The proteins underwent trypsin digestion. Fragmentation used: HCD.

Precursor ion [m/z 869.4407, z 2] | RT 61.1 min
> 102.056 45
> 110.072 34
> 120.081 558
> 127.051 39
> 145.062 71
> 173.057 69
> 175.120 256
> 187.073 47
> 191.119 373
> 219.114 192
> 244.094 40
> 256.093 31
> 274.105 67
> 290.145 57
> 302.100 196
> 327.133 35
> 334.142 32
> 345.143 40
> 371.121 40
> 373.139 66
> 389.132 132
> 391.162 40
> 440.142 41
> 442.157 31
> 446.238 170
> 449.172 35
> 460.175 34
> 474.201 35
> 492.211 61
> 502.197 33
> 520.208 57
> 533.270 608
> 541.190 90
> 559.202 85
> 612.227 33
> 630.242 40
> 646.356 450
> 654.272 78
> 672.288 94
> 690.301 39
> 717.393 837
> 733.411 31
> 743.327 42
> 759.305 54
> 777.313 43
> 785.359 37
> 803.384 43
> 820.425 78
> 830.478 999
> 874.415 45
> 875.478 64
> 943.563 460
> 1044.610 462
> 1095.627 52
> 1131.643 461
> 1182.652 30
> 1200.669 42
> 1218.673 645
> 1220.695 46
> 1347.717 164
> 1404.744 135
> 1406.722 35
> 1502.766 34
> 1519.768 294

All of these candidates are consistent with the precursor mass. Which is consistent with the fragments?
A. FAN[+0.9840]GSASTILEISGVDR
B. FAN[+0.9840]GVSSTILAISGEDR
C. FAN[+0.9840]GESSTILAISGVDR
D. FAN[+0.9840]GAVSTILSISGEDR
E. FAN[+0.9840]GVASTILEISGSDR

C, peptide FAN[+0.9840]GESSTILAISGVDR.

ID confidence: near certain
Peak annotations: imm(E) = 102.06, imm(F) = 120.08, SG-H2O internal = 127.05, SG internal = 145.06, N[+0.9840]G internal = 173.06, y1 = 175.12, AN[+0.9840] internal = 187.07, a2 = 191.12, b2 = 219.11, AN[+0.9840]G internal = 244.09, GES-H2O internal = 256.09, GES internal = 274.11, y2 = 290.15, N[+0.9840]GE internal = 302.10, b3 = 334.14, AN[+0.9840]GE internal = 373.14, N[+0.9840]GES internal = 389.13, b4 = 391.16, y4 = 446.24, a5 = 492.21, b5-H2O = 502.20, b5 = 520.21, y5 = 533.27, y6 = 646.36, y7 = 717.39, b8-H2O = 777.31, y8 = 830.48, y9 = 943.56, y10 = 1044.61, y11 = 1131.64, y12-H2O = 1200.67, y12 = 1218.67, y13 = 1347.72, y14 = 1404.74, y15 = 1519.77